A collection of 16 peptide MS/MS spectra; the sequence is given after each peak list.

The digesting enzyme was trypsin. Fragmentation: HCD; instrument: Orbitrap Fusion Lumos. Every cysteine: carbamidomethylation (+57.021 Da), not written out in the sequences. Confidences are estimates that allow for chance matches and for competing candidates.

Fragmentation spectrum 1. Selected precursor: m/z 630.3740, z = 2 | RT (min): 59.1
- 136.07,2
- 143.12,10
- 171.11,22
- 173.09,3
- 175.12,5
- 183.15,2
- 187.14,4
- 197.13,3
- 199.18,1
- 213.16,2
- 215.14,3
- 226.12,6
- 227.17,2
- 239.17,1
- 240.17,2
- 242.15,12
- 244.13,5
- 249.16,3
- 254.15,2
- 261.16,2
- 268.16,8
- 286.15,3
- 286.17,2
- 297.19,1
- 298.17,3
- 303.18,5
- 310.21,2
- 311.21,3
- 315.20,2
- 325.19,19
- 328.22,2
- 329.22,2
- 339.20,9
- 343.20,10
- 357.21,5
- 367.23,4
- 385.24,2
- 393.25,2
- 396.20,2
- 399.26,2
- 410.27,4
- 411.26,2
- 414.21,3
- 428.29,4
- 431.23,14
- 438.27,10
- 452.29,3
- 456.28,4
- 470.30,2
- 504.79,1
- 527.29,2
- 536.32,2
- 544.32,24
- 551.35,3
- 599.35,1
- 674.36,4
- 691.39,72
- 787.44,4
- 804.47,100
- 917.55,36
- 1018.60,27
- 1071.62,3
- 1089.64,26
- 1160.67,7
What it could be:
- VAATILFLQQR - high
Backbone bonds with an ion: 10 of 10
Observed mass: 1258.733 Da
Assignments: y(1) +R (175.12) | y(2) +Q (303.18) | y(3) +Q (431.23) | y(4) +L (544.32) | y(5) +F (691.39) | y(6) +L (804.47) | y(7) +I (917.55) | y(8) +T (1018.60) | y(9) +A (1089.64) | y(10) +A (1160.67) | b(2) +VA (171.11) | b(3) +A (242.15) | b(4) +T (343.20) | b(5) +I (456.28) | y(2)-NH3 (286.15) | y(3)-NH3 (414.21) | y(4)-NH3 (527.29) | y(5)-NH3 (674.36) | y(6)-NH3 (787.44) | y(9)-H2O (1071.62) | y(9)-H2O++ (536.32) | b(4)-H2O (325.19) | b(5)-H2O (438.27) | b(6)-H2O (551.35) | a(2) (143.12) | a(4) (315.20) | a(5) (428.29) | internal-AT (173.09) | internal-TI-CO (187.14) | internal-TI-H2O (197.13) | internal-IL-CO (199.18) | internal-TI (215.14) | internal-AAT-H2O (226.12) | internal-IL (227.17) | internal-AAT (244.13) | internal-LF (261.16) | internal-ATI-H2O (268.16) | internal-ATI (286.17) | internal-TIL-H2O (310.21) | internal-TIL (328.22) | internal-AATI (357.21) | internal-ATIL (399.26)

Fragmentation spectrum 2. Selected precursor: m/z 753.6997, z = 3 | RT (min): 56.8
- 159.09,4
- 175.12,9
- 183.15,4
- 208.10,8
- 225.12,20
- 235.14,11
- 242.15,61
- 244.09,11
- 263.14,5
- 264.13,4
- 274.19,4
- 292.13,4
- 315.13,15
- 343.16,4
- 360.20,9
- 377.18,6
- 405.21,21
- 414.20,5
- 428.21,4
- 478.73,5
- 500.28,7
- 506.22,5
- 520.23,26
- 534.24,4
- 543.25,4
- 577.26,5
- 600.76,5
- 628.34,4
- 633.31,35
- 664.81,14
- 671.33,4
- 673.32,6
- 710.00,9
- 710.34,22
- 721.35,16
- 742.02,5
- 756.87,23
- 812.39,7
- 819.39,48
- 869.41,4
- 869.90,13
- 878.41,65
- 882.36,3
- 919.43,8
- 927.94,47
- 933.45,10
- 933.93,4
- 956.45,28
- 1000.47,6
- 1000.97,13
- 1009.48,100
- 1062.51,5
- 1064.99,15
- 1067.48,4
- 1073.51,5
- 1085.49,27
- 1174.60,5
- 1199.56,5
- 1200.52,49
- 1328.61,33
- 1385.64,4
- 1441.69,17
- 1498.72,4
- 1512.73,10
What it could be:
- LQYVNEALKDEHWICGQR - high
Backbone bonds with an ion: 15 of 17
Observed mass: 2258.077 Da
Assignments: y(1) +R (175.12) | y(3) +GQ (360.20) | y(4) +C (520.23) | y(5) +I (633.31) | y(6) +W (819.39) | y(7) +H (956.45) | y(7)++ (478.73) | y(8) +E (1085.49) | y(8)++ (543.25) | y(9) +D (1200.52) | y(9)++ (600.76) | y(10) +K (1328.61) | y(10)++ (664.81) | y(11) +L (1441.69) | y(11)++ (721.35) | y(12) +A (1512.73) | y(12)++ (756.87) | y(14)++ +NE (878.41) | y(15)++ +V (927.94) | y(16)++ +Y (1009.48) | y(16)+++ (673.32) | y(17)++ +Q (1073.51) | b(2) +LQ (242.15) | b(3) +Y (405.21) | b(10) (1174.60) | y(8)-H2O (1067.48) | y(8)-H2O++ (534.24) | y(13)-H2O++ (812.39) | y(14)-H2O++ (869.41) | y(14)-NH3++ (869.90) | y(15)-NH3++ (919.43) | y(16)-H2O++ (1000.47) | y(16)-NH3++ (1000.97) | y(17)-NH3++ (1064.99) | b(2)-NH3 (225.12) | internal-YV-CO (235.14) | internal-NE (244.09) | internal-YV (263.14) | internal-QY-CO (264.13) | internal-QY (292.13) | internal-NEA (315.13) | internal-VNE (343.16) | internal-YVN (377.18) | internal-VNEA (414.20) | internal-NEAL (428.21) | internal-YVNE (506.22) | immonium W (159.09)

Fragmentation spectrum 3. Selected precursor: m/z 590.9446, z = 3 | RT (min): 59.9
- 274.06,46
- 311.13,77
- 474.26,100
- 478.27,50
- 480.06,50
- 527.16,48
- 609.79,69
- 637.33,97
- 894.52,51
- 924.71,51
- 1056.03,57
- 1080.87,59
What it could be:
- [Gln->pyro-Glu]-QAQEILDTDHYGLER - fairly high
Backbone bonds with an ion: 4 of 14
Observed mass: 1769.812 Da
Assignments: y(4) (474.26) | y(5) +Y (637.33) | y(10)++ (609.79) | b(3) +[Gln->pyro-Glu]-QAQ (311.13)

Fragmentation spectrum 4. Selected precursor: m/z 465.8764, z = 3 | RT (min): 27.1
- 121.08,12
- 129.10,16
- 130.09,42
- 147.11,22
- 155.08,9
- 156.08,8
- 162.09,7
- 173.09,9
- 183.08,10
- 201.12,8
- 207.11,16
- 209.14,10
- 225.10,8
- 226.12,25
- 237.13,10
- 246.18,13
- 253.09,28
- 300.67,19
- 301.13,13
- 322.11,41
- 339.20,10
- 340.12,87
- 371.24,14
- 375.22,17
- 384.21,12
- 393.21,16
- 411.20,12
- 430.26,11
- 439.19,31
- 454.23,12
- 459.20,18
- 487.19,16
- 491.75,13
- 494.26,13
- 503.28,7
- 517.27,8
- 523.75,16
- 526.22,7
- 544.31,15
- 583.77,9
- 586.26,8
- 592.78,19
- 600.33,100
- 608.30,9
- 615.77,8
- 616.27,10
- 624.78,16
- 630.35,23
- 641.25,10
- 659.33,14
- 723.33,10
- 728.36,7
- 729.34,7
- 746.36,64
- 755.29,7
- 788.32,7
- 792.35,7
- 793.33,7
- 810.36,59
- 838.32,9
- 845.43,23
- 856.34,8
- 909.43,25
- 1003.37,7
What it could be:
- FSDHVSDNTM[Oxidation]VK - high
Backbone bonds with an ion: 10 of 11
Observed mass: 1394.607 Da
Assignments: y(1) +K (147.11) | y(2) +V (246.18) | y(3) +M[Oxidation] (393.21) | y(4) +T (494.26) | y(5) +N (608.30) | y(6) +D (723.33) | y(7) +S (810.36) | y(8) +V (909.43) | y(9)++ +H (523.75) | y(11)++ +SD (624.78) | b(4) (487.19) | b(5) +V (586.26) | b(7) +SD (788.32) | y(1)-H2O (129.10) | y(1)-NH3 (130.09) | y(4)-CH4SO (430.26) | y(5)-CH4SO (544.31) | y(6)-CH4SO (659.33) | y(7)-CH4SO (746.36) | y(7)-H2O (792.35) | y(7)-NH3 (793.33) | y(8)-CH4SO (845.43) | y(9)-CH4SO++ (491.75) | y(11)-CH4SO++ (592.78) | y(11)-H2O++ (615.77) | y(11)-NH3++ (616.27) | a(2) (207.11) | a(4) (459.20) | internal-SDH-H2O (322.11) | internal-SDH (340.12) | internal-SDHV (439.19)

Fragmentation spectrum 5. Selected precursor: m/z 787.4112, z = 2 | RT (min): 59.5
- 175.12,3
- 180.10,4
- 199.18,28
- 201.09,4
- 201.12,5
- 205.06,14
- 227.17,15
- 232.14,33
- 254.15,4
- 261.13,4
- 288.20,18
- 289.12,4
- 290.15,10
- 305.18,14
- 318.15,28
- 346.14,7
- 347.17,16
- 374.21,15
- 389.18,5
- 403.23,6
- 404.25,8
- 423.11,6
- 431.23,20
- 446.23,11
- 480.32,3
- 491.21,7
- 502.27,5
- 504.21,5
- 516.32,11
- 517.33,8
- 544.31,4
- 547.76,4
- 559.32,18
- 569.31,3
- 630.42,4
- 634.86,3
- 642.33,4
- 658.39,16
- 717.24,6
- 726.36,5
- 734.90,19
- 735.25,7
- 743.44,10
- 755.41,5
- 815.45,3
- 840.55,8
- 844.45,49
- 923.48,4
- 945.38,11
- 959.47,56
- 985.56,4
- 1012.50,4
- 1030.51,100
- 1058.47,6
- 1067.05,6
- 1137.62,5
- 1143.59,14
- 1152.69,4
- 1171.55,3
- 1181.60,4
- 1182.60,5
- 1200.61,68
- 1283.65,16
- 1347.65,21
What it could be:
- LIM[Oxidation]GLADGEVLVDGR - high
Backbone bonds with an ion: 12 of 14
Observed mass: 1572.808 Da
Assignments: y(1) +R (175.12) | y(2) +G (232.14) | y(3) +D (347.17) | y(4) +V (446.23) | y(5) +L (559.32) | y(6) +V (658.39) | y(8) +GE (844.45) | y(9) +D (959.47) | y(10) +A (1030.51) | y(11) +L (1143.59) | y(12) +G (1200.61) | y(13) +M[Oxidation] (1347.65) | b(2) +LI (227.17) | b(3) +M[Oxidation] (374.21) | b(4) +G (431.23) | b(5) +L (544.31) | y(10)-H2O (1012.50) | y(12)-H2O (1182.60) | y(13)-CH4SO (1283.65) | b(5)-CH4SO (480.32) | a(2) (199.18) | a(4) (403.23) | a(5) (516.32) | p-CH4SO++ (755.41) | internal-M[Oxidation]G (205.06) | internal-IM[Oxidation] (261.13) | internal-IM[Oxidation]G (318.15) | internal-M[Oxidation]GLA (389.18)

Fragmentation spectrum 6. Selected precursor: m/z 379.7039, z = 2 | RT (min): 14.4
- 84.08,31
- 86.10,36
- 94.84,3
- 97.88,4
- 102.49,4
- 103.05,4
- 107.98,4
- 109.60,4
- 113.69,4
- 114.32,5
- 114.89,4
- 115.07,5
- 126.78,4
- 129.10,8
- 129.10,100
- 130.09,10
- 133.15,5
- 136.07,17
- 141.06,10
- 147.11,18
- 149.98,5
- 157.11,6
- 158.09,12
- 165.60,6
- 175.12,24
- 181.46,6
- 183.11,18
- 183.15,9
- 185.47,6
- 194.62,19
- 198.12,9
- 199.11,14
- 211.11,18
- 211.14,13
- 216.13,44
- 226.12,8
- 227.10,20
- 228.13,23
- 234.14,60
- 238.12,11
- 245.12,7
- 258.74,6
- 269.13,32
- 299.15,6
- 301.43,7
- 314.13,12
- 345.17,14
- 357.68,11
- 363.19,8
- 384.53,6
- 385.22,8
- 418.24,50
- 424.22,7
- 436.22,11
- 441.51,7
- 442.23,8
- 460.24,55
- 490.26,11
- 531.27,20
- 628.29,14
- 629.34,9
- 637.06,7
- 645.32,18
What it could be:
- LNAPESK - high
Backbone bonds with an ion: 6 of 6
Observed mass: 757.393 Da
Assignments: y(1) +K (147.11) | y(2) +S (234.14) | y(3) +E (363.19) | y(4) +P (460.24) | y(5) +A (531.27) | y(6) +N (645.32) | b(2) +LN (228.13) | y(1)-H2O (129.10) | y(1)-NH3 (130.09) | y(2)-H2O (216.13) | y(3)-H2O (345.17) | y(4)-H2O (442.23) | y(6)-NH3 (628.29) | b(2)-NH3 (211.11) | internal-PES (314.13) | immonium K-NH3 (84.08) | immonium L/I (86.10)

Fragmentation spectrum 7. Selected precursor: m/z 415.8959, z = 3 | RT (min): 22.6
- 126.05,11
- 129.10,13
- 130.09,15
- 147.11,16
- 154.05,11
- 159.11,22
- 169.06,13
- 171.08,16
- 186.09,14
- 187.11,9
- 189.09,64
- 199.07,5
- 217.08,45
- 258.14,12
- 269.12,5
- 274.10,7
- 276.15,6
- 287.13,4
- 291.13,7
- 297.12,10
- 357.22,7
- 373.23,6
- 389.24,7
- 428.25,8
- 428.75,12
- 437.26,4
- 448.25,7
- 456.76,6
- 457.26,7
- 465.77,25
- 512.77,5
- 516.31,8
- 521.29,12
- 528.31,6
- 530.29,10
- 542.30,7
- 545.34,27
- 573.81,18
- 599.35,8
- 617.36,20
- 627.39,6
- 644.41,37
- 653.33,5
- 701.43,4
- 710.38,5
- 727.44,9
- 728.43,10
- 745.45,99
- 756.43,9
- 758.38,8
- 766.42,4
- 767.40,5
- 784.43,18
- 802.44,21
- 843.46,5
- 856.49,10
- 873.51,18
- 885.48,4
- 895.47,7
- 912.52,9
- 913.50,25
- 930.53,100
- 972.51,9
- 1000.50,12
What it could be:
- VSEGQTVRLEK - high
Backbone bonds with an ion: 10 of 10
Observed mass: 1244.666 Da
Assignments: y(1) +K (147.11) | y(2) +E (276.15) | y(3) +L (389.24) | y(4) +R (545.34) | y(5) +V (644.41) | y(6) +T (745.45) | y(6)++ (373.23) | y(7) +Q (873.51) | y(7)++ (437.26) | y(8) +G (930.53) | y(8)++ (465.77) | y(9)++ +E (530.29) | y(10)++ +S (573.81) | b(2) +VS (187.11) | y(1)-H2O (129.10) | y(1)-NH3 (130.09) | y(2)-H2O (258.14) | y(4)-NH3 (528.31) | y(5)-NH3 (627.39) | y(6)-H2O (727.44) | y(6)-NH3 (728.43) | y(7)-NH3 (856.49) | y(7)-H2O++ (428.25) | y(7)-NH3++ (428.75) | y(8)-H2O (912.52) | y(8)-NH3 (913.50) | y(8)-H2O++ (456.76) | y(8)-NH3++ (457.26) | y(9)-H2O++ (521.29) | a(2) (159.11) | internal-GQ (186.09) | internal-SE-CO (189.09) | internal-SE-H2O (199.07) | internal-SE (217.08) | internal-GQT-H2O (269.12) | internal-SEG (274.10) | internal-GQT (287.13) | internal-TVR (357.22)

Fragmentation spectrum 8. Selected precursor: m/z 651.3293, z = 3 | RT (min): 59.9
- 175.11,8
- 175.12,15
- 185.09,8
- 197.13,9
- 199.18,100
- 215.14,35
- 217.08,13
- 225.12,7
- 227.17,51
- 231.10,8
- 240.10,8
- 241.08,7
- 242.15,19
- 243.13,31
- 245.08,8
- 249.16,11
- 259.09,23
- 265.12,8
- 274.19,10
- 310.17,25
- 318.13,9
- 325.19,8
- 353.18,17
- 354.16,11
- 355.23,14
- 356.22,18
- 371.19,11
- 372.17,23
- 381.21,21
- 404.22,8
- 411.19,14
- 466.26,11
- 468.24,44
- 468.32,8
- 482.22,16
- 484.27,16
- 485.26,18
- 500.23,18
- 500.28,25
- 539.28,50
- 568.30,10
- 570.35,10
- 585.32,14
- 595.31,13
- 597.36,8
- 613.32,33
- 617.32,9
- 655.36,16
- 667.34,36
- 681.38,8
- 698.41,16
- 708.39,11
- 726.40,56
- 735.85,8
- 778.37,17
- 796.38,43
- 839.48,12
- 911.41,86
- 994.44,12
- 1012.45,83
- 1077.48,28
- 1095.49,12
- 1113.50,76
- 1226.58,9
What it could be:
- LLEELGAITTDEQASAYK - high
Backbone bonds with an ion: 14 of 17
Observed mass: 1950.966 Da
Assignments: y(2) +YK (310.17) | y(3) +A (381.21) | y(4) +S (468.24) | y(5) +A (539.28) | y(6) +Q (667.34) | y(7) +E (796.38) | y(8) +D (911.41) | y(9) +T (1012.45) | y(10) +T (1113.50) | y(11) +I (1226.58) | b(2) +LL (227.17) | b(3) +E (356.22) | b(4) +E (485.26) | b(6) +LG (655.36) | b(7) +A (726.40) | b(8) +I (839.48) | y(7)-H2O (778.37) | y(9)-H2O (994.44) | y(10)-H2O (1095.49) | b(7)-H2O (708.39) | a(2) (199.18) | a(7) (698.41) | internal-IT-H2O (197.13) | internal-IT (215.14) | internal-TD (217.08) | internal-LE-H2O (225.12) | internal-EE-CO (231.10) | internal-EE-H2O (241.08) | internal-LGA (242.15) | internal-LE (243.13) | internal-DE (245.08) | internal-EE (259.09) | internal-TTD (318.13) | internal-LEE-H2O (354.16) | internal-LGAI (355.23) | internal-ELGA (371.19) | internal-LEE (372.17)

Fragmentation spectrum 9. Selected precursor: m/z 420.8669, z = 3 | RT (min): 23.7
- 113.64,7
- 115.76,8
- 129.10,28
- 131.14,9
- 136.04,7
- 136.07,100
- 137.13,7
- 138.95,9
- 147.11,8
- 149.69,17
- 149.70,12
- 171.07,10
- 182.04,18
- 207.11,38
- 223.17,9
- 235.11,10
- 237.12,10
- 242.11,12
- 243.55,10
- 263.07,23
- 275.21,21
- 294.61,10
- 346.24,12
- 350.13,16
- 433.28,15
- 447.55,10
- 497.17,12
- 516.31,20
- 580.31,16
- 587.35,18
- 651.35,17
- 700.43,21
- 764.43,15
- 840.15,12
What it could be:
- YADM[Oxidation]LAM[Oxidation]SAKK - high
Backbone bonds with an ion: 9 of 10
Observed mass: 1259.579 Da
Assignments: y(1) +K (147.11) | y(2) +K (275.21) | y(3) +A (346.24) | y(4) +S (433.28) | y(5) +M[Oxidation] (580.31) | y(6) +A (651.35) | y(7) +L (764.43) | b(2) +YA (235.11) | b(3) +D (350.13) | b(4) +M[Oxidation] (497.17) | y(1)-H2O (129.10) | y(5)-CH4SO (516.31) | y(6)-CH4SO (587.35) | y(7)-CH4SO (700.43) | a(2) (207.11) | internal-DM[Oxidation] (263.07) | immonium Y (136.07)

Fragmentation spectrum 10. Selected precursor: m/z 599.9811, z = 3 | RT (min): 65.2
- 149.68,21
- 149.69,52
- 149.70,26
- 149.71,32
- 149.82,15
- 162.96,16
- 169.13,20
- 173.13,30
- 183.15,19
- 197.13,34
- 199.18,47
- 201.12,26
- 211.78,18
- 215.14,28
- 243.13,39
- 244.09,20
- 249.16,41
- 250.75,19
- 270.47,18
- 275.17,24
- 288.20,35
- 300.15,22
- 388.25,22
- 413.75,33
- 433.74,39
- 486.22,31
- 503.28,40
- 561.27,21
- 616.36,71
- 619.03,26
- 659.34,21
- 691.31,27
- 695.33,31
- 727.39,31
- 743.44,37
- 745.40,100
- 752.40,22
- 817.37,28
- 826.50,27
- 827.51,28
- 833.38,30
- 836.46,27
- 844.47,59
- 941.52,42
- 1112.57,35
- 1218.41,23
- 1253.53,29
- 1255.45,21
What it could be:
- VTIEGWNGPVEIDQIK - high
Backbone bonds with an ion: 7 of 15
Observed mass: 1796.921 Da
Assignments: y(3) +QIK (388.25) | y(4) +D (503.28) | y(5) +I (616.36) | y(6) +E (745.40) | y(7) +V (844.47) | y(8) +P (941.52) | b(2) +VT (201.12) | y(6)-H2O (727.39) | a(2) (173.13) | internal-IEG (300.15)

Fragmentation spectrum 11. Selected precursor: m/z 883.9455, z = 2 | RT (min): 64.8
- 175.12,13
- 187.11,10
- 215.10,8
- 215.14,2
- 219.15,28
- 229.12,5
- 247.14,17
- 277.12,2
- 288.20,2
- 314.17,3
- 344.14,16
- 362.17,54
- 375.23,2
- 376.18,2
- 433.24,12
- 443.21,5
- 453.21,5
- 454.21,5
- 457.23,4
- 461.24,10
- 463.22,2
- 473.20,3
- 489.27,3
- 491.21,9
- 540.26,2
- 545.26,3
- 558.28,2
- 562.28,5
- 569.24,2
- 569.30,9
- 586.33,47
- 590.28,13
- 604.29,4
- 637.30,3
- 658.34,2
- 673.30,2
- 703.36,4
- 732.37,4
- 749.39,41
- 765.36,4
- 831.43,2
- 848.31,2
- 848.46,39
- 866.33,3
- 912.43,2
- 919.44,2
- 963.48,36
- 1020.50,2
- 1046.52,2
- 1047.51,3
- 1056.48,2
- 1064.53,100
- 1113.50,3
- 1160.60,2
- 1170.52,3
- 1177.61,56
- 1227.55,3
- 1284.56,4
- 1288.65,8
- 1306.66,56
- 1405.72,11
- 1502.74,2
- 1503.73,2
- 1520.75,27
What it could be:
- FVDVEITDVYPNSLR - high
Backbone bonds with an ion: 13 of 14
Observed mass: 1765.876 Da
Assignments: y(1) +R (175.12) | y(2) +L (288.20) | y(3) +S (375.23) | y(4) +N (489.27) | y(5) +P (586.33) | y(6) +Y (749.39) | y(7) +V (848.46) | y(8) +D (963.48) | y(9) +T (1064.53) | y(10) +I (1177.61) | y(11) +E (1306.66) | y(12) +V (1405.72) | y(13) +D (1520.75) | b(2) +FV (247.14) | b(3) +D (362.17) | b(4) +V (461.24) | b(5) +E (590.28) | b(6) +I (703.36) | b(8) +TD (919.44) | y(5)-NH3 (569.30) | y(6)-NH3 (732.37) | y(7)-NH3 (831.43) | y(9)-H2O (1046.52) | y(9)-NH3 (1047.51) | y(10)-NH3 (1160.60) | y(11)-H2O (1288.65) | y(13)-H2O (1502.74) | y(13)-NH3 (1503.73) | a(2) (219.15) | a(4) (433.24) | a(5) (562.28) | internal-VD-CO (187.11) | internal-VD (215.10) | internal-IT (215.14) | internal-VE (229.12) | internal-VDV (314.17) | internal-DVE (344.14) | internal-VDVE (443.21) | internal-DVEI (457.23)

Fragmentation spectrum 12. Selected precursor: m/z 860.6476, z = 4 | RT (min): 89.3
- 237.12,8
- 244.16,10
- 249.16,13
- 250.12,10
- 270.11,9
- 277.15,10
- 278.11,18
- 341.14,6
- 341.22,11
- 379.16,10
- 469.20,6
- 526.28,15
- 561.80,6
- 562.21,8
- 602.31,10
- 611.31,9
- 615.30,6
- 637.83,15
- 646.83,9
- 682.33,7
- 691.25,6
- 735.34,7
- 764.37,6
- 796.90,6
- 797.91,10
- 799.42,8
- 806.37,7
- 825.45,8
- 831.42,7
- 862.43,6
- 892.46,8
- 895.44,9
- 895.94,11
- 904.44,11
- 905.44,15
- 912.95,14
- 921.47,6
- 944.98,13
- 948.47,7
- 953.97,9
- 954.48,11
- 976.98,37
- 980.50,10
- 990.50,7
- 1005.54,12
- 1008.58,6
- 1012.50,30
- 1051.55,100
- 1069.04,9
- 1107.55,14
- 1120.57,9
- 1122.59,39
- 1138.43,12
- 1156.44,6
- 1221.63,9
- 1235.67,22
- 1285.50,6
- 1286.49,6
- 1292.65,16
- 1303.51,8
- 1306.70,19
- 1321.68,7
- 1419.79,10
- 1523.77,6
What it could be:
- NYTPYEGDESFLAGATEATTTLWDKVM[Oxidation]EGVK - fairly high
Backbone bonds with an ion: 14 of 30
Observed mass: 3438.561 Da
Assignments: y(8) (921.47) | y(9) +W (1107.55) | y(11) +TL (1321.68) | y(13) +TT (1523.77) | y(14)++ +A (797.91) | y(15)++ +E (862.43) | y(16)++ +T (912.95) | y(17)++ +A (948.47) | y(18)++ +G (976.98) | y(19)++ +A (1012.50) | y(20)++ +L (1069.04) | b(2) +NY (278.11) | b(3) +T (379.16) | b(10) (1156.44) | b(11) +F (1303.51) | y(8)-NH3 (904.44) | y(10)-NH3++ (602.31) | y(18)-CH4SO++ (944.98) | y(19)-CH4SO++ (980.50) | b(10)-H2O (1138.43) | b(11)-H2O (1285.50) | a(2) (250.12) | internal-PYEGD (562.21) | internal-PYEGDE (691.25) | b(11)-H2O isotope (1286.49)

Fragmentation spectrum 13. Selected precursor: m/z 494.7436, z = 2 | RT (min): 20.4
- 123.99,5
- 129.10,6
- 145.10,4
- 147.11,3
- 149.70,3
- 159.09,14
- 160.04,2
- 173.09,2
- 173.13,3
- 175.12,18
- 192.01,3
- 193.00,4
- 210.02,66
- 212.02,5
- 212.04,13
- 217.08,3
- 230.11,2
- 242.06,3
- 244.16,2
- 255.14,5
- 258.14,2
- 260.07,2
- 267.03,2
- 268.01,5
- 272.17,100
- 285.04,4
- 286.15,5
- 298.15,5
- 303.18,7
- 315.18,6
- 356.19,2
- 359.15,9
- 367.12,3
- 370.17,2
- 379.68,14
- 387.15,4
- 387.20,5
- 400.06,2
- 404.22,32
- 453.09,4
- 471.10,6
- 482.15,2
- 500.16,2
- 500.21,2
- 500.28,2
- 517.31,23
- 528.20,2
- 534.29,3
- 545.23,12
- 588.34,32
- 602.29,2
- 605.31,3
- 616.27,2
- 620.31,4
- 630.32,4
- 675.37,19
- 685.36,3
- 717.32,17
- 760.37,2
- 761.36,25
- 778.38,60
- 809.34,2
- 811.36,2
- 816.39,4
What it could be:
- TAWKDDPR - high
Backbone bonds with an ion: 5 of 7
Observed mass: 987.473 Da
Assignments: y(1) +R (175.12) | y(2) +P (272.17) | y(3) +D (387.20) | y(5) +KD (630.32) | y(6) +W (816.39) | b(2) +TA (173.09) | b(5) +WKD (602.29) | b(6) +D (717.32) | y(2)-NH3 (255.14) | y(3)-NH3 (370.17) | a(2) (145.10) | internal-KDD (359.15) | internal-WKDD (545.23) | immonium W (159.09)

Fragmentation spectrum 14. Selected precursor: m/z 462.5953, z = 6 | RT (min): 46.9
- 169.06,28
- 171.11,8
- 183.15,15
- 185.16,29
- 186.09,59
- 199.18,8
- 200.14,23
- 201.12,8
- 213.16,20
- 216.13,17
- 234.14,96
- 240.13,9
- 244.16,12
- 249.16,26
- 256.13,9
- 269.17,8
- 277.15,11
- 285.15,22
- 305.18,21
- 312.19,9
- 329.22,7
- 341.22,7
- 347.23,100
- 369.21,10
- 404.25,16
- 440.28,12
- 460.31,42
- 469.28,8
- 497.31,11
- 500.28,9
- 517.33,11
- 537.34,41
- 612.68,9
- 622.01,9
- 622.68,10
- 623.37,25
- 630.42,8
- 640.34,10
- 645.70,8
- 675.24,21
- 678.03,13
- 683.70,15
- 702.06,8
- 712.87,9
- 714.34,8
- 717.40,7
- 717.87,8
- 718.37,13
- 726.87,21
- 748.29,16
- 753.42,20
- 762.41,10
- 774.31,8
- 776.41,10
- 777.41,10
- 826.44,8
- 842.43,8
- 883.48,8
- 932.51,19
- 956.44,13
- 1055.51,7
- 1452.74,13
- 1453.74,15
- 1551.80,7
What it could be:
- GQVLAKPGTIKPHTKFESEVYILSK - fairly high
Backbone bonds with an ion: 8 of 24
Observed mass: 2769.528 Da
Assignments: y(2) +SK (234.14) | y(3) +L (347.23) | y(4) +I (460.31) | y(5) +Y (623.37) | y(5)++ (312.19) | b(2) +GQ (186.09) | b(3) +V (285.15) | b(5) +LA (469.28) | b(19)+++ (683.70) | y(2)-H2O (216.13) | y(3)-H2O (329.22) | b(2)-NH3 (169.06) | internal-PGT (256.13) | internal-QVL (341.22) | internal-PGTI (369.21) | internal-TIKP (440.28) | internal-PGTIK (497.31)

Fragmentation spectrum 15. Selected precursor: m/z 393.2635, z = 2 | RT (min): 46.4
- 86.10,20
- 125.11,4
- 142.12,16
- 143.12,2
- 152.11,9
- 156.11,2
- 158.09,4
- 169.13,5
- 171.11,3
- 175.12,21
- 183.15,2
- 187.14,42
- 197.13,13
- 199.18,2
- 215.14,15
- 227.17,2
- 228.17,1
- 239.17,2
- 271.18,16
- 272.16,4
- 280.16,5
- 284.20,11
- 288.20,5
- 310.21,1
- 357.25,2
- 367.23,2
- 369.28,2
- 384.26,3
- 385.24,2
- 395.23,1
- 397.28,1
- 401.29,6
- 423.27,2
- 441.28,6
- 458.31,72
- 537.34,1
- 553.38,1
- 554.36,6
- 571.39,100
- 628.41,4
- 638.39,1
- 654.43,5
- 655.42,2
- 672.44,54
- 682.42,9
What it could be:
- LTLGLLR - high
Backbone bonds with an ion: 6 of 6
Observed mass: 784.512 Da
Assignments: y(1) +R (175.12) | y(2) +L (288.20) | y(3) +L (401.29) | y(4) +G (458.31) | y(5) +L (571.39) | y(6) +T (672.44) | b(2) +LT (215.14) | b(4) +LG (385.24) | y(1)-NH3 (158.09) | y(2)-NH3 (271.18) | y(4)-NH3 (441.28) | y(5)-NH3 (554.36) | y(6)-H2O (654.43) | b(2)-H2O (197.13) | b(3)-H2O (310.21) | b(4)-H2O (367.23) | a(2) (187.14) | a(4) (357.25) | p-H2O++ (384.26) | internal-LG-CO (143.12) | internal-LG (171.11) | internal-LL-CO (199.18) | internal-LL (227.17) | internal-TLG (272.16) | internal-LGL (284.20) | internal-LGLL (397.28) | immonium L/I (86.10)

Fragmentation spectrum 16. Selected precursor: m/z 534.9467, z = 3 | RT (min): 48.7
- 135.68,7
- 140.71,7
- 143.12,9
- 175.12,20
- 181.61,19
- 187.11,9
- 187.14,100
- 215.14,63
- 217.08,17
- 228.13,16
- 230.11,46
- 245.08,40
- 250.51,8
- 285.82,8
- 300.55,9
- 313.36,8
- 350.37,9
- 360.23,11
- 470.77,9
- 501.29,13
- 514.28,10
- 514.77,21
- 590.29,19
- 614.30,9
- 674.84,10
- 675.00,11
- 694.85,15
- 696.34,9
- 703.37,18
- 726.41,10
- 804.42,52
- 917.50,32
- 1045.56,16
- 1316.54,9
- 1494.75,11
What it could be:
- TLDEVQLTLDDKGR - high
Backbone bonds with an ion: 8 of 13
Observed mass: 1601.818 Da
Assignments: y(1) +R (175.12) | y(3) +KG (360.23) | y(5) +DD (590.29) | y(6) +L (703.37) | y(7) +T (804.42) | y(8) +L (917.50) | y(9) +Q (1045.56) | y(12)++ +DEV (694.85) | b(2) +TL (215.14) | y(9)-H2O++ (514.28) | y(9)-NH3++ (514.77) | a(2) (187.14) | internal-DE-CO (217.08) | internal-VQ (228.13) | internal-DE (245.08)